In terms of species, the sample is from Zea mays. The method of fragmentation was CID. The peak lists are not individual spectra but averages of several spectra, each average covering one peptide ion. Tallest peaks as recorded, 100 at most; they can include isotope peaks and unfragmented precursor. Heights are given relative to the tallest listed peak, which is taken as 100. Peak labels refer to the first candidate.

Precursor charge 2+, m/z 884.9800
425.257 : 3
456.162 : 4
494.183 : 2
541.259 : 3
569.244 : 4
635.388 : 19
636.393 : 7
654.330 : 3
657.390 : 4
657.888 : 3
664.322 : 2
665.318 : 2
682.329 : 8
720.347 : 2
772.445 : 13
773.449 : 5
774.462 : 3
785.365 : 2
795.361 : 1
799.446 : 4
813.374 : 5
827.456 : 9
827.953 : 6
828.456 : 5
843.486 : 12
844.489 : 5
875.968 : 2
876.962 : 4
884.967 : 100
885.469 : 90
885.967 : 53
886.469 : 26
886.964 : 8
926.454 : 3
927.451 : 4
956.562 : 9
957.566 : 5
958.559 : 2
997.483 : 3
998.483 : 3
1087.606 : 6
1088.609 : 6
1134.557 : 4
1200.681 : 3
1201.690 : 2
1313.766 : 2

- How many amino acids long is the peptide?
  Length: 16 residues.

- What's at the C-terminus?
  That is arginine (R).

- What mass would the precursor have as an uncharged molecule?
  1767.945 Da, where the mass equals 2 times (m/z − 1.00728).

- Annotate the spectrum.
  [(884.967, "precursor++"), (885.469, "precursor++ isotope"), (885.967, "precursor++ 2nd isotope"), (886.469, "precursor++ 3rd isotope"), (635.388, "y5+"), (772.445, "y6+"), (843.486, "y7+"), (827.456, "y15++"), (956.562, "y8+"), (682.329, "b7+"), (636.393, "y5+ isotope"), (1088.609, "y9+ isotope"), (1087.606, "y9+"), (827.953, "y15++ isotope"), (828.456, "y15++ 2nd isotope"), (773.449, "y6+ isotope"), (844.489, "y7+ isotope"), (957.566, "y8+ isotope"), (813.374, "b8+"), (569.244, "b6+"), (1134.557, "b11+"), (657.390, "y11++"), (456.162, "b5+"), (774.462, "y6+ 2nd isotope"), (997.483, "b10+"), (657.888, "y11++ isotope"), (654.330, "a7+"), (1200.681, "y10+"), (541.259, "a6+"), (425.257, "y3+"), (926.454, "b9+"), (998.483, "b10+ isotope"), (785.365, "a8+"), (664.322, "b7-H2O+"), (875.968, "precursor-H2O++"), (1201.690, "y10+ isotope"), (1313.766, "y11+"), (958.559, "y8+ 2nd isotope"), (665.318, "b7-H2O+ isotope"), (795.361, "b8-H2O+")]

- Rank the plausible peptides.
  DGPGELLMLAHPLHLR
Certainty: 0.99

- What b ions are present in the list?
  b5, b6, b7, b8, b9, b10 and b11.

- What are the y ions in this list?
  y3, y5, y6, y7, y8, y9, y10, y11 and y15.

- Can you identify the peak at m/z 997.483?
  Identity of m/z 997.483: b10+ - the first 10 residues (DGPGELLMLA), charge 1+.